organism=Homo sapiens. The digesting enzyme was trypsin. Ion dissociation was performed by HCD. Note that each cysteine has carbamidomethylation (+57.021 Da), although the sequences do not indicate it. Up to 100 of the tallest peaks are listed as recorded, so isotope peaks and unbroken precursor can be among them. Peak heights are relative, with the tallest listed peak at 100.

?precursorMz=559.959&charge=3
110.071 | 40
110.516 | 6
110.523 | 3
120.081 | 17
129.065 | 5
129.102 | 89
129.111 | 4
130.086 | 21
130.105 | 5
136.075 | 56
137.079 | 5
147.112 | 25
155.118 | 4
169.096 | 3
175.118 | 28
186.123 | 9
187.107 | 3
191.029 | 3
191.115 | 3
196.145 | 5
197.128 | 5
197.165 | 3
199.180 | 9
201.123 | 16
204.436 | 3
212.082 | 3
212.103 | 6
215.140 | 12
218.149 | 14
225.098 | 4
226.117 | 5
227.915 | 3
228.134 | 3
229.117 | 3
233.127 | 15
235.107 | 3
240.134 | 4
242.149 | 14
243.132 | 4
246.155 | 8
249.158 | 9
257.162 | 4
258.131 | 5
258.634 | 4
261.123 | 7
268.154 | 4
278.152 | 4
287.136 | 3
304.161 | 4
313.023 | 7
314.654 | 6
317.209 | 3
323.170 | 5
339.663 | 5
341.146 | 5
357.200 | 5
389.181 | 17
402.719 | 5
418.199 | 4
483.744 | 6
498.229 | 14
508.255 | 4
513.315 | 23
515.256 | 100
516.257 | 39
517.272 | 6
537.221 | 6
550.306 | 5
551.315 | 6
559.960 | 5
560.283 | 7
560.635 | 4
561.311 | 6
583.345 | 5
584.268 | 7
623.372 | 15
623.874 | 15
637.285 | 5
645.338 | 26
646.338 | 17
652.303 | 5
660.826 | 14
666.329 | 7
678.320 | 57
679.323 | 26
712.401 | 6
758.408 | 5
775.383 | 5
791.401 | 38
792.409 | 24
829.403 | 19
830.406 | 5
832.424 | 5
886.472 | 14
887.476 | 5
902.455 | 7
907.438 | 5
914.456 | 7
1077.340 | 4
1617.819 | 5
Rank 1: AGKPYQLQIYPNER isolated at M+1 0.90
Calculated mass: 1675.8682 Da
Intensity explained: 51%
Bonds covered: 10 of 13
Protein's organism: Homo sapiens
Fragment assignments:
- b3-H2O++, 120.081
- b2+, 129.065
- immonium Y, 136.075
- immonium Y 13C, 137.079
- b4-NH3++, 169.096
- y1+, 175.118
- int GK, 186.123
- int PN, 212.103
- int PY-CO, 233.127
- b3-NH3+, 240.134
- int QL, 242.149
- b3+, 257.162
- y4++, 258.131
- y4++ 13C, 258.634
- int PY, 261.123
- y2-NH3+, 287.136
- y2+, 304.161
- b6-NH3++, 314.654
- b6++, 323.170
- y5++, 339.663
- int PNE, 341.146
- int PYQ, 389.181
- y3+, 418.199
- y4-NH3+, 498.229
- y4+, 515.256
- y4+ 13C, 516.257
- b5+, 517.272
- b6+, 645.338
- b6+ 13C, 646.338
- y5+, 678.320
- y5+ 13C, 679.323
- y6+, 791.401
- y6+ 13C, 792.409
- b8+, 886.472
- b8+ 13C, 887.476